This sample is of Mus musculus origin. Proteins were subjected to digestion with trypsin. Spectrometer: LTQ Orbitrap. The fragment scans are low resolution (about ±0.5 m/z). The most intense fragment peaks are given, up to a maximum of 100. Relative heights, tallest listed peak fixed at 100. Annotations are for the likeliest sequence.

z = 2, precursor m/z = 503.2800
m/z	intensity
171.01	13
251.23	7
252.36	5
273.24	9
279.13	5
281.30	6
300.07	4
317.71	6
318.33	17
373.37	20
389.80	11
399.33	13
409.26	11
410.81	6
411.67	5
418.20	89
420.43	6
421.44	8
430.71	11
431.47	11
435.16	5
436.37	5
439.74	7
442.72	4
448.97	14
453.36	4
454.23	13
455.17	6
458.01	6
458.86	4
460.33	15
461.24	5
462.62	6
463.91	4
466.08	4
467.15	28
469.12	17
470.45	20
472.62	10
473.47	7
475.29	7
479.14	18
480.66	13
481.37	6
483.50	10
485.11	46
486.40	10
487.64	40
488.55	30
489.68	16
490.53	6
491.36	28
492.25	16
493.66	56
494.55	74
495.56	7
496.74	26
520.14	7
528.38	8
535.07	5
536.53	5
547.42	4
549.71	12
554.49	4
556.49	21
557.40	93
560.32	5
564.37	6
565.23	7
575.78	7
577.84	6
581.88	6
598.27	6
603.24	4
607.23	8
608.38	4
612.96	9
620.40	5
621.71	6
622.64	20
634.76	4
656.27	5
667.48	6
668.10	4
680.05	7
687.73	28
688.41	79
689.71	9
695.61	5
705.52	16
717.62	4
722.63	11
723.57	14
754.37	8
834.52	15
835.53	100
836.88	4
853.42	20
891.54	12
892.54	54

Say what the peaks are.
399.33: y3 +FVK[Label:13C(6)]
470.45: y4 +A
557.40: y5 +S
688.41: y6 +M
835.53: y7 +F
418.20: y7^2+
892.54: y8 +G
318.33: b3 +LGF
607.23: b6 +MSA
754.37: b7 +F
853.42: b8 +V
453.36: y4-NH3
494.55: prec-H2O^2+

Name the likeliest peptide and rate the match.
* LGFMSAFVK[Label:13C(6)] (near certain)